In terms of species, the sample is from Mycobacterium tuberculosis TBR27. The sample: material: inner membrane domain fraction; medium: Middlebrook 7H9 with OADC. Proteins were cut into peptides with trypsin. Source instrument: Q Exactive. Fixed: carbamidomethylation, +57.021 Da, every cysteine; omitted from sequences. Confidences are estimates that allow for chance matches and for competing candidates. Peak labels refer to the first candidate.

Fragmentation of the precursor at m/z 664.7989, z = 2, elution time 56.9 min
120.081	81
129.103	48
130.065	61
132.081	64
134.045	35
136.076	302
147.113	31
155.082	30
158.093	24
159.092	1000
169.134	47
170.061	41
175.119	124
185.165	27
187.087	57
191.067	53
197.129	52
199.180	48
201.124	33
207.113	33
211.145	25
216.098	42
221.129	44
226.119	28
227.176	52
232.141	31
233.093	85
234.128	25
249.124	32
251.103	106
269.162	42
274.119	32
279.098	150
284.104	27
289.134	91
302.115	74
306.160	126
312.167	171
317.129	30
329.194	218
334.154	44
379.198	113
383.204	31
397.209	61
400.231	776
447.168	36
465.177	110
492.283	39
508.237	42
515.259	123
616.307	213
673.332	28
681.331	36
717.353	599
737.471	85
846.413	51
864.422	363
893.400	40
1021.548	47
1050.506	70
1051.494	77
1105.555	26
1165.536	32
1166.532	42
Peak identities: 159.092 [imm W], 400.231 [y4], 717.353 [y7], 864.422 [y8], 136.076 [imm Y], 329.194 [y3], 616.307 [y6], 312.167 [y3-NH3], 279.098 [b2], 306.160 [internal-WF-CO], 175.119 [y1], 515.259 [y5], 465.177 [b3], 251.103 [a2], 120.081 [imm F], 1051.494 [y9 isotope], 302.115 [internal-DW], 1050.506 [y9], 846.413 [y8-H2O], 334.154 [internal-WF], 1166.532 [y10 isotope], 447.168 [b3-H2O], 1165.536 [y10], 274.119 [internal-DW-CO], 249.124 [y5-H2O 2+], 383.204 [y4-NH3], 232.141 [y2], 155.082 [internal-PG], 226.119 [internal-APG], 158.093 [y1-NH3]
Proposed peptides:
1) YDWFTTDAPGR (prob. 0.99)
Chemical formula: C61H81N15O19
Cleavages seen: 10 of 10
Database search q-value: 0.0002
Source protein: Esterase (lipO, A0A655I1V3)
Species: Mycobacterium tuberculosis
Observed mass: 1327.583 Da